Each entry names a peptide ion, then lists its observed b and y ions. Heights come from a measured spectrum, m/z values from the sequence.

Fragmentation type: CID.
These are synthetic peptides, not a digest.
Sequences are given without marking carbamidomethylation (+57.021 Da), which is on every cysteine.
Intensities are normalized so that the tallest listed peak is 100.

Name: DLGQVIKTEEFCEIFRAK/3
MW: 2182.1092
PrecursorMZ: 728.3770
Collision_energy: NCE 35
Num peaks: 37
229.118 5 b2
286.140 2 b3
317.705 1 y5^2
374.251 4 y3
382.227 1 y6^2
414.198 6 b4
462.242 7 y7^2
513.267 8 b5
521.319 17 y4
535.776 16 y8^2
600.298 7 y9^2
626.351 5 b6
630.827 1 b11^2
634.404 18 y5
664.819 6 y10^2
710.842 6 b12^2
715.343 11 y11^2
763.446 19 y6
775.364 4 b13^2
779.390 19 y12^2
831.906 2 b14^2
835.932 42 y13^2
855.493 3 b8
885.466 47 y14^2
905.440 4 b15^2
923.477 15 y7
949.496 14 y15^2
978.006 100 y16^2
983.491 12 b16^2
984.536 7 b9
1019.009 8 b17^2
1070.545 5 y8
1113.579 9 b10
1199.588 2 y9
1260.647 3 b11
1328.630 1 y10
1429.678 2 y11

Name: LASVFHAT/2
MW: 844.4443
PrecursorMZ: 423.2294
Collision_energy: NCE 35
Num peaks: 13
185.128 38 b2
191.103 1 y2
272.160 6 b3
328.162 2 y3
331.169 3 y6^2
363.700 5 b7^2
371.229 6 b4
475.230 22 y4
574.298 8 y5
655.356 2 b6
661.330 100 y6
726.393 4 b7
732.367 7 y7

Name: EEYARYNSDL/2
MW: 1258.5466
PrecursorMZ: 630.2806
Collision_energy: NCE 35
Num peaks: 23
247.129 50 y2
259.092 14 b2
334.161 26 y3
384.188 6 y6^2
406.682 6 b6^2
419.706 6 y7^2
422.156 8 b3
448.204 28 y4
463.704 6 b7^2
493.193 18 b4
501.238 46 y8^2
507.220 26 b8^2
564.733 100 b9^2
565.759 48 y9^2
611.267 98 y5
649.294 30 b5
767.368 76 y6
812.357 24 b6
838.405 54 y7
926.400 38 b7
1001.469 60 y8
1013.432 68 b8
1128.459 10 b9

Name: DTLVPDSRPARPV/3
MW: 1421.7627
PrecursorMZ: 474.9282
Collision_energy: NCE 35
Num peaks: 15
215.139 4 y2
217.082 7 b2
330.166 10 b3
391.735 25 y7^2
429.234 29 b4
442.277 5 y4
449.249 3 y8^2
497.775 100 y9^2
539.330 2 y5
547.309 34 y10^2
603.851 41 y11^2
604.823 40 b11^2
641.314 1 b6
653.349 6 b12^2
654.375 2 y12^2

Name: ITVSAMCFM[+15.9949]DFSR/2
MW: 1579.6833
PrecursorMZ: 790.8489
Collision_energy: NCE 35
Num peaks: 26
262.151 5 y2
314.207 5 b3
401.239 8 b4
409.219 5 y3
472.277 15 b5
489.694 10 y7^2
524.246 22 y4
555.214 3 y8^2
590.733 7 y9^2
603.317 8 b6
634.249 24 y10^2
671.282 20 y5
683.783 37 y11^2
734.307 81 y12^2
763.348 100 b7
818.350 15 y6
910.416 3 b8
978.381 32 y7
1057.452 7 b9
1109.421 47 y8
1172.479 3 b10
1180.458 15 y9
1267.490 25 y10
1319.547 14 b11
1366.559 3 y11
1406.579 2 b12